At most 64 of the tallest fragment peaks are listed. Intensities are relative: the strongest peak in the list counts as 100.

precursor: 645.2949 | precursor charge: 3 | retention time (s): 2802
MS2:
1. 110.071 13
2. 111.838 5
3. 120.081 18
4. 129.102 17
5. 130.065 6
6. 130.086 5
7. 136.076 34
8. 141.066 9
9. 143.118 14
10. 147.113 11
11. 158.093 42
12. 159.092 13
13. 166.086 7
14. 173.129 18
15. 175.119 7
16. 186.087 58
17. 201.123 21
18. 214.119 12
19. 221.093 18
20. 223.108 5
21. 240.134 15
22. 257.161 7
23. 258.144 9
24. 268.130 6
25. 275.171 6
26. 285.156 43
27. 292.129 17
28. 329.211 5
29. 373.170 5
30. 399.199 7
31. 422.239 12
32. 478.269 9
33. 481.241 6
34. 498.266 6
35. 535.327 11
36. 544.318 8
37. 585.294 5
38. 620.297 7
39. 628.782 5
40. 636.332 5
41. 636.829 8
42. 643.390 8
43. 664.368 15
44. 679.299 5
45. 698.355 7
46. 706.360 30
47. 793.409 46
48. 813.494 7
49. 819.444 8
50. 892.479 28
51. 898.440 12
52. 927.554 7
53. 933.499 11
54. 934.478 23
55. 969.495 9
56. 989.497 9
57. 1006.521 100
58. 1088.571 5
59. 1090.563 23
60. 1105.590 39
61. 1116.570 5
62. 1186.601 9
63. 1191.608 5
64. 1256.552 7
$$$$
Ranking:
- YGAVWTGDN[Deamidated]AAEWDHLK (90%)
Modified residues: deamidation on N9
Elemental formula: C88H120N22O28
Cleavages seen: 8 of 16
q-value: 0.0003
Precursor neutral mass: 1932.863 Da
Order not shown by the fragments: Y1-G2, V4-W5, G7-N9, A11-E12, W13-L16
Assignments: {"147.113": "y1", "698.355": "y5", "898.440": "y7", "969.495": "y8", "1256.552": "y11", "628.782": "y11^2", "679.299": "y12^2", "221.093": "b2", "292.129": "b3", "129.102": "y1-18", "130.086": "y1-17", "110.071": "imm H", "136.076": "imm Y", "159.092": "imm W"}

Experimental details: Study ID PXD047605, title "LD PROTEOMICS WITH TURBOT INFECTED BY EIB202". The material is from Scophthalmus maximus. Proteins were cut into peptides with trypsin. Run on Q Exactive HF, fragmented with HCD.